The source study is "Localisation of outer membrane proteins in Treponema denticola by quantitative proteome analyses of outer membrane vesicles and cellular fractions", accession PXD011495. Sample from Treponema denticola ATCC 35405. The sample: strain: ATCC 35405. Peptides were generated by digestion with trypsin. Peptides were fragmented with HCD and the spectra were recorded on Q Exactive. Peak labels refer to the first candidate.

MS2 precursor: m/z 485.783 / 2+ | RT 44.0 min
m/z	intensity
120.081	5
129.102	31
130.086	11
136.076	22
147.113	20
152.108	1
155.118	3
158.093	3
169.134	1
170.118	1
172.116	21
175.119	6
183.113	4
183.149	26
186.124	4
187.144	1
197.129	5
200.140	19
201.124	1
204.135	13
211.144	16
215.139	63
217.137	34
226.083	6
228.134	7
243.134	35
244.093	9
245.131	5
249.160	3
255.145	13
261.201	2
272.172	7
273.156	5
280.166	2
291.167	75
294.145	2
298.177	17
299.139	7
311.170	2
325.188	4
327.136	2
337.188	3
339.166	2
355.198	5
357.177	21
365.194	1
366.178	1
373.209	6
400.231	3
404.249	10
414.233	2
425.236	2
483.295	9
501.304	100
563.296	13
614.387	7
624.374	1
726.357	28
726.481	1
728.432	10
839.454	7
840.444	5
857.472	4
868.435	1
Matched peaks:
147.113	y(1)
204.135	y(2)
291.167	y(3)
404.249	y(4)
501.304	y(5)
614.387	y(6)
728.432	y(7)
857.472	y(8)
243.134	b(2)
357.177	b(3)
129.102	y(1)-18
130.086	y(1)-17
186.124	y(2)-18
273.156	y(3)-18
483.295	y(5)-18
840.444	y(8)-17
339.166	b(3)-18
215.139	a(2)
183.113	int(IS-18)
183.149	int(IP-28)
200.140	int(NI-28)
201.124	int(IS)
211.144	int(IP)
226.083	int(EN-18)
228.134	int(NI)
244.093	int(EN)
280.166	int(PIS-18)
298.177	int(PIS)
325.188	int(NIP)
355.198	int(PISG)
Call: LENIPISGK
Confidence: 99%
Runners-up: none in contention
Modifications: none; Molecular formula: C43H75N11O14; Monoisotopic mass: 969.5495 Da; Share of listed intensity explained: 71%; Bonds covered: 8 of 8; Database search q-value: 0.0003; Protein: (R)-2-hydroxyglutaryl-CoA dehydratase, beta subunit, putative (TDE_0389, Q73QQ4); Precursor neutral mass: 969.551 Da